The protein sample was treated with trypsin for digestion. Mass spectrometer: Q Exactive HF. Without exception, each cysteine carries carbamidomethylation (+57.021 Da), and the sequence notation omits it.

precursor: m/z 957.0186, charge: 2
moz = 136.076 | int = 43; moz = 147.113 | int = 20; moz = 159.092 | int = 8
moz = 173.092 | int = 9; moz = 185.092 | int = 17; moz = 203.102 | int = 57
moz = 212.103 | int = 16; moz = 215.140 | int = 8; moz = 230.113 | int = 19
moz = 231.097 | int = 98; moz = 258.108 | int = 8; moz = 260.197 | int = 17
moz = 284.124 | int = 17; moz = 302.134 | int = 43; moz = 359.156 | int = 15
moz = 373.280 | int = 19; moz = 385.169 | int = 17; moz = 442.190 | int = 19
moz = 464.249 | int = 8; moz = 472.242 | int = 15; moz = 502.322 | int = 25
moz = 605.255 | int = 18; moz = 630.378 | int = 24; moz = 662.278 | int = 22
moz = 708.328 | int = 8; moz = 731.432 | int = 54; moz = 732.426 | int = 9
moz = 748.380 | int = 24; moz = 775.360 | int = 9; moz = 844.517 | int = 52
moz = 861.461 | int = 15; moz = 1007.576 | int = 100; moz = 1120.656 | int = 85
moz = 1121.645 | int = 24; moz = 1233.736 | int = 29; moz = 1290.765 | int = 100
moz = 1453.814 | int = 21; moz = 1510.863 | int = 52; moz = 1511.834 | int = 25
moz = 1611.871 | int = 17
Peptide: TEATGYGLLYLTQELLK (almost certain, 99%)
Molecular formula: C88H141N19O28
Error: +1.7 ppm
Cleavages seen: 15 of 16
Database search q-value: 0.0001
Order not fixed by the main ion series: T1-E2
What each peak is:
136.08	imm Y
147.11	y1
173.09	internal AT
203.10	a2
212.10	internal TQ-H2O
215.14	internal LT
230.11	internal TQ
231.10	b2
258.11	internal QE
260.20	y2
284.12	b3-H2O
302.13	b3
359.16	internal TQE
373.28	y3
385.17	b4-H2O
442.19	b5-H2O
472.24	internal LTQE
502.32	y4
605.26	b6-H2O
630.38	y5
662.28	b7-H2O
731.43	y6
775.36	b8-H2O
844.52	y7
1007.58	y8
1120.66	y9
1233.74	y10
1290.77	y11
1453.81	y12
1510.86	y13